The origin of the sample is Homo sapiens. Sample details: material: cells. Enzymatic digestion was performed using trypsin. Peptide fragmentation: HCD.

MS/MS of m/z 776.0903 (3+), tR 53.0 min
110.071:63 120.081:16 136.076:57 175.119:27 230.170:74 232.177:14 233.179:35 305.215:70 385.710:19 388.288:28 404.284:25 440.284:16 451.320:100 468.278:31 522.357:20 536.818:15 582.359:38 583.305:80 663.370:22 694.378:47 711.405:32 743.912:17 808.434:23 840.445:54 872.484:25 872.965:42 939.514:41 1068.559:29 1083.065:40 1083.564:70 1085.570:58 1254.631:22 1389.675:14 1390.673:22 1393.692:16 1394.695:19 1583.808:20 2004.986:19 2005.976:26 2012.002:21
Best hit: [+304.2071]-YDGK[+304.2071]WEVEEMK[+304.2071]
Reliability: 99%
Chemical formula: C87[13C]21H167N17[15N]6O30S
Calculated monoisotopic mass: 2325.2497 Da
Explained intensity: 49%
Backbone bonds with an ion: 9 of 10
Neutral mass: 2325.249 Da
Residues the ladder does not order: G3-K4
Assignments: 136.076: immonium Y, 305.215: intact tag, 440.284: a1, 451.320: y1, 468.278: b1, 536.818: b4++, 582.359: y2, 583.305: b2, 694.378: b6++, 711.405: y3, 743.912: b7++, 808.434: b8++, 840.445: y4, 872.484: y9++, 939.514: y5, 1068.559: y6, 1254.631: y7